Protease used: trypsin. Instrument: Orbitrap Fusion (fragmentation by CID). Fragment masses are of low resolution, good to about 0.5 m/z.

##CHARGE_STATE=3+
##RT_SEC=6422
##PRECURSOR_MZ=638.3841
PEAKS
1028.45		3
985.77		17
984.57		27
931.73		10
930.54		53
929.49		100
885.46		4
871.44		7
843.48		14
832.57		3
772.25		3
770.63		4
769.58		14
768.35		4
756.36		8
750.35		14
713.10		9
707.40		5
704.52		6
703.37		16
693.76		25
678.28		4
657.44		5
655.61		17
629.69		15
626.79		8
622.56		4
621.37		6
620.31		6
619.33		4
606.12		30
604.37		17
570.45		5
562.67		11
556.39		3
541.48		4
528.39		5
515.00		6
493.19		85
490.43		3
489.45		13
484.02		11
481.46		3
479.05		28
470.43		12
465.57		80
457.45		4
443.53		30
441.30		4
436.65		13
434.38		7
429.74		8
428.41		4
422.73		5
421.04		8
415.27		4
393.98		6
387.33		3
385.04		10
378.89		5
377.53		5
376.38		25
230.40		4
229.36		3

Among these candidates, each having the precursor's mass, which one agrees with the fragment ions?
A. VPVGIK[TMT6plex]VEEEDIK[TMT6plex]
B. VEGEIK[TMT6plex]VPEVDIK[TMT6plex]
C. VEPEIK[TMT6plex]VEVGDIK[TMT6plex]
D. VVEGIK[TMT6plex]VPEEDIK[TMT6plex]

Pick B, VEGEIK[TMT6plex]VPEVDIK[TMT6plex]. How many b and y ions match? 6 for A, 24 for B, 9 for C and 8 for D.

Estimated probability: 99%
Annotation: 376.38 = y1+; 377.53 = y1+ isotope; 415.27 = b4+; 443.53 = b6++; 465.57 = y6++; 484.02 = b7-H2O++; 489.45 = y2+; 490.43 = y2+ isotope; 493.19 = b7++; 515.00 = y7++; 528.39 = b5+; 541.48 = b8++; 562.67 = y11+++; 604.37 = y3+; 606.12 = b9++; 655.61 = b10++; 693.76 = y8++; 703.37 = y4+; 704.52 = y4+ isotope; 713.10 = b11++; 750.35 = y9++; 769.58 = b12++; 832.57 = y5+; 843.48 = y11++; 885.46 = b6+; 929.49 = y6+; 930.54 = y6+ isotope; 984.57 = b7+